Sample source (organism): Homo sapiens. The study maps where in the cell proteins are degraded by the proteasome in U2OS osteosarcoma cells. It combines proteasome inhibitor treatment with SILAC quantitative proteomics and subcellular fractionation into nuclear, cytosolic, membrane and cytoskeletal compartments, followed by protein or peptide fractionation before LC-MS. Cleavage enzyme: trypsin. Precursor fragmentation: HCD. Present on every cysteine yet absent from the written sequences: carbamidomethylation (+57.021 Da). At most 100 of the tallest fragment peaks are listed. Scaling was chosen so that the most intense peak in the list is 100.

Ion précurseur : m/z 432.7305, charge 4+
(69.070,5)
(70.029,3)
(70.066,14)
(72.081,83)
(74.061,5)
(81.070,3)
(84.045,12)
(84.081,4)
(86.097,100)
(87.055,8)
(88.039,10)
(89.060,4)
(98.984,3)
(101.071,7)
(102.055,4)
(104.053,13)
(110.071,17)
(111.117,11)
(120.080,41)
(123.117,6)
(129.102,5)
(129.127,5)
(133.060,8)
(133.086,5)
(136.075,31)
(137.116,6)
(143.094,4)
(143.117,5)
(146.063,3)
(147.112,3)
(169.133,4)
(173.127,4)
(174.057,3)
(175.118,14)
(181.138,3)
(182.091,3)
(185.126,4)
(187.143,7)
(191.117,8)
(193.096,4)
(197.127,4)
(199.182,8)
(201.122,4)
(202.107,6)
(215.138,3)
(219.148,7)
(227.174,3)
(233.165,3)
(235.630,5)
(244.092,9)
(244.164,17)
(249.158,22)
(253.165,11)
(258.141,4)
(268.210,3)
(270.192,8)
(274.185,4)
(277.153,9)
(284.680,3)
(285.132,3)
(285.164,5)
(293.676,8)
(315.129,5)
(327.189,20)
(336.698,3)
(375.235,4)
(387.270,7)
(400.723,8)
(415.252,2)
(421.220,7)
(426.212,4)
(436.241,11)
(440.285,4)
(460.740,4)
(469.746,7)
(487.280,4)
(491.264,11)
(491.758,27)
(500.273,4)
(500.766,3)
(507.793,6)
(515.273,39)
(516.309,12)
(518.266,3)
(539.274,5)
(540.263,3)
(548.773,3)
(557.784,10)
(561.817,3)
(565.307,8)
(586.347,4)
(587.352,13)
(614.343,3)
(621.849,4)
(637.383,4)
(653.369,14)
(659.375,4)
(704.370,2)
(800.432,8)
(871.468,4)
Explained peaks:
Imm-V	72.081
Imm-E-18	84.045
Imm-L/I	86.097
Imm-N	87.055
Imm-D	88.039
Imm-Q	101.071
Imm-E	102.055
Imm-M	104.053
Imm-H	110.071
Imm-F	120.080
y1	175.118
b3(2+)	201.122
DQ internal	244.092
b2-17	253.165
b4(2+)	258.141
b2	270.192
y2	274.185
FH internal	285.132
DQA internal	315.129
y5(2+)	327.189
y3	387.270
y6(2+)	400.723
y7(2+)	436.241
a4	487.280
y8-18(2+)	491.264
y8-17(2+)	491.758
y8(2+)	500.273
b4	515.273
y4	516.309
y9-18(2+)	548.773
y9(2+)	557.784
a5	586.347
b5	614.343
y5	653.369
y6	800.432
y7	871.468
Match: IRMNVDQAFHELVR
Confidence: near certain
Next best: none in contention
Share of listed intensity explained: 60%
Cleavages seen: 12 of 13
Taxon: Homo sapiens
Neutral mass: 1726.893 Da